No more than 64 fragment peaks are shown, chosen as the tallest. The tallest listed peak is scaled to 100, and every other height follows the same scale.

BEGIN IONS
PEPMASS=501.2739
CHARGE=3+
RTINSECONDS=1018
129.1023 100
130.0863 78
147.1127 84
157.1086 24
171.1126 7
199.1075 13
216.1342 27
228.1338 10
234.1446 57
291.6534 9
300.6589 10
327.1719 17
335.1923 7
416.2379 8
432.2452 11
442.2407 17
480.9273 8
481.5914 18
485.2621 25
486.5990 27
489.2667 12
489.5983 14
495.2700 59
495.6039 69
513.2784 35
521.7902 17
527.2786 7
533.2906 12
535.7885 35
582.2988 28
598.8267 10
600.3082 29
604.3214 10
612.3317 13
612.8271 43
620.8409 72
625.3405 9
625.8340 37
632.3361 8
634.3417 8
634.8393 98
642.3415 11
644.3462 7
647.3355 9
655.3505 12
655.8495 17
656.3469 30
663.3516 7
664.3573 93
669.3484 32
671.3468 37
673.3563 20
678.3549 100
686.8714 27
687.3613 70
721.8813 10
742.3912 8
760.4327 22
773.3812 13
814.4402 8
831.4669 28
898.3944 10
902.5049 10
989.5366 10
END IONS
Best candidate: RPSTASAAARTPTSK (99%)
Mods: none
Elemental formula: C61H108N22O22
Theoretical neutral mass: 1500.8009 Da
Explained intensity: 71%
From protein: Microtubule-associated protein 1A-like (LOC113508695, A0A7E5X2Y6)
Residues: 1531-1545
Taxon: Trichoplusia ni
Measured neutral mass: 1500.800 Da
Stretches of unproven order: P2-T4, A9-R10
Peak assignments:
  129.10 y1-H2O
  130.09 y1-NH3
  147.11 y1
  171.11 int. TP-CO
  199.11 int. TP
  216.13 y2-H2O
  234.14 y2
  291.65 b6-H2O^2
  300.66 b6^2
  327.17 b7-H2O^2
  335.19 y3
  416.24 y8^2
  432.25 y4
  442.24 b4
  485.26 b10^2
  495.27 y10^2
  495.60 parent-NH3^3
  513.28 b5
  521.79 y11-H2O^2
  527.28 b11-NH3^2
  533.29 y5
  535.79 b11^2
  582.30 b6-H2O
  600.31 b6
  625.83 b13-H2O^2
  634.84 b13^2
  664.36 y14-H2O^2
  669.35 b14-H2O^2
  671.35 b7
  673.36 y14^2
  678.35 b14^2
  742.39 b8
  760.43 y7
  814.44 y8-NH3
  831.47 y8
  902.50 y9
  989.54 y10

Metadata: The origin of the sample is Trichoplusia ni. Experimental condition: strain: High Five cells; material: purified recombinant human UBR4/KCMF1/CALM1 complex with copurified insect proteins; extract: HisTrap affinity and size-exclusion purification. Protein cleavage by trypsin. The fragmentation method was HCD, and the measurements were made on Orbitrap Exploris 480.